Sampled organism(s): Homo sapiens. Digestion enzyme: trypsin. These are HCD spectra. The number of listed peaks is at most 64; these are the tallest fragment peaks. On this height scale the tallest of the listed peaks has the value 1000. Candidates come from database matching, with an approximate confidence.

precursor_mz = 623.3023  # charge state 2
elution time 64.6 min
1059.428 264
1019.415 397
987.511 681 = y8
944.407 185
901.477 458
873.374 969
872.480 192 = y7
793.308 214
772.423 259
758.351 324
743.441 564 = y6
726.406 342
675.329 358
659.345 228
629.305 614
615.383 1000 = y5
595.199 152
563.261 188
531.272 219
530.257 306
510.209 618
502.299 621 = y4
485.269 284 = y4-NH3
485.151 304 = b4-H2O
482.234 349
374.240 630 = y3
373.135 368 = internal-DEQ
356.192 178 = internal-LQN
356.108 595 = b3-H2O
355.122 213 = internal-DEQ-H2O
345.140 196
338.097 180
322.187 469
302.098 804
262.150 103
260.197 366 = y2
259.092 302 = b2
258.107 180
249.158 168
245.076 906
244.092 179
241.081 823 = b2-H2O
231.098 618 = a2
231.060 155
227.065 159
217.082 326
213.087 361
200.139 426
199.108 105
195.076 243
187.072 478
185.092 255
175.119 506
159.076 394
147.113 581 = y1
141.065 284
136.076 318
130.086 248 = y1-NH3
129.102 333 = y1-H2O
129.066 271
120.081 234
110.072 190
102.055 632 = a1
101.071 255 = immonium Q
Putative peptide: EEDEQLQNLK
Confidence: secure
Monoisotopic mass: 1244.5885 Da; Mass error: +1.3 ppm; Intensity explained: 41%; Cleavages seen: 8 of 9; From protein: Ras association domain-containing protein 3 (RASSF3, Q86WH2); Location: 208-217; Measured neutral mass: 1244.590 Da; Stretches of unproven order: none